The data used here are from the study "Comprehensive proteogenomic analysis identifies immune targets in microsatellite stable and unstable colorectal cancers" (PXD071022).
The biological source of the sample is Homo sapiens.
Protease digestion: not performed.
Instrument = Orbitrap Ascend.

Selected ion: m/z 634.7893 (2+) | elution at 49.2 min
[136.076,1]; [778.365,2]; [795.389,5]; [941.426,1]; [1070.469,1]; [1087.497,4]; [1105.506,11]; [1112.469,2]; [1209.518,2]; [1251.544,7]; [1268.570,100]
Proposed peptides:
1. RFYGRDYEY, 0.90
Formula: C59H77N15O17 | Calculated monoisotopic mass: 1267.5622 Da | Mass error: +1.5 ppm | Explained intensity: 85% | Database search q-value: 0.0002 | Source protein: Heterogeneous nuclear ribonucleoprotein U-like protein 2 (HNRNPUL2, Q1KMD3) | Residues: 700-708 | Organism: Homo sapiens | Order not shown by the fragments: F2-D6, Y7-E8
Peak labels:
[136.076,1] <Y immonium>; [778.365,2] <b6-NH3>; [795.389,5] <b6>; [941.426,1] <b7-NH3>; [1070.469,1] <b8-NH3>; [1087.497,4] <b8>; [1105.506,11] <n/a>; [1112.469,2] <y8>; [1209.518,2] <n/a>; [1251.544,7] <n/a>; [1268.570,100] <p>